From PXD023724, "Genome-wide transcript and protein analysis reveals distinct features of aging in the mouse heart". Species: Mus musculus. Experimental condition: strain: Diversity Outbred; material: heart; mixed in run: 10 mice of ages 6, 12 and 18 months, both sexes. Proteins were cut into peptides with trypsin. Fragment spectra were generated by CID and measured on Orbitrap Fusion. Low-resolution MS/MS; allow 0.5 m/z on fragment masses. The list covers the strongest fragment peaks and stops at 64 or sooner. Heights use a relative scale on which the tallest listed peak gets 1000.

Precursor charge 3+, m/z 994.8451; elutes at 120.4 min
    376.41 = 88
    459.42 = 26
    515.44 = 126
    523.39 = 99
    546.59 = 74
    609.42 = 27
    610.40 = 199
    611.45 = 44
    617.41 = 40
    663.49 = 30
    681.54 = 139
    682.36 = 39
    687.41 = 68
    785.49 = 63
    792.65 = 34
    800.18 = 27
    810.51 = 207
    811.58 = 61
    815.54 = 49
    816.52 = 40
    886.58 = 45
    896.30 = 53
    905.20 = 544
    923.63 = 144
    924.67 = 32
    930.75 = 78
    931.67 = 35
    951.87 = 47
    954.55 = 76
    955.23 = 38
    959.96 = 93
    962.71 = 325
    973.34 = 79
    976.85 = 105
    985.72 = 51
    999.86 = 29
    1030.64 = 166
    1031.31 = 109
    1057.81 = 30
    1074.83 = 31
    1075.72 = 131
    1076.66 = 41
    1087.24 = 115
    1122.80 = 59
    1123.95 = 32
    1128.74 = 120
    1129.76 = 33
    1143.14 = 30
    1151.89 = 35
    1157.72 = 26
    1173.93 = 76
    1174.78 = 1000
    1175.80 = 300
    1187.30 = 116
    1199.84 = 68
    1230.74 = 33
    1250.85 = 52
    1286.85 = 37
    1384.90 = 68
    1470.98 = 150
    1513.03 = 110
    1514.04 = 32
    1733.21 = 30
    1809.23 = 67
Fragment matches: y1 (376.41); b3 (515.44); y2 (523.39); y3 (610.40); y3 M+1 (611.45); y4-H2O (663.49); y4 (681.54); y4 M+1 (682.36); b13(2+) (785.49); y12(2+) (800.18); y5 (810.51); y5 M+1 (811.58); y14(2+) (905.20); y6 (923.63); y6 M+1 (924.67); y15(2+) (954.55); b17(2+) (1030.64); b8 (1075.72); b8 M+1 (1076.66); b18(2+) (1087.24); y8 (1122.80); y8 M+1 (1123.95); b19(2+) (1151.89); b9 (1174.78); b9 M+1 (1175.80); b20(2+) (1187.30); b21(2+) (1230.74); y9 (1250.85); b11 (1384.90); y11 (1470.98); b12 (1513.03); b12 M+1 (1514.04)
Assignment: [+229.1629]-LTAPSC[+57.0215]SEVPLQGYQQALEASM[+15.9949]K[+229.1629]
ID confidence: 0.99
Modified residues: a TMT 6/10/11-plex tag on the N-terminus, carbamidomethylation on C6, oxidation on M22 and a TMT 6/10/11-plex tag on K23
Elemental formula: C123[13C]8H214N30[15N]2O42S2
Mass error: -3.7 ppm
Share of listed intensity explained: 69%
Cleavages seen: 14 of 22
From protein: Enoyl-[acyl-carrier-protein] reductase, mitochondrial (Mecr, Q9DCS3)
Precursor neutral mass: 2981.513 Da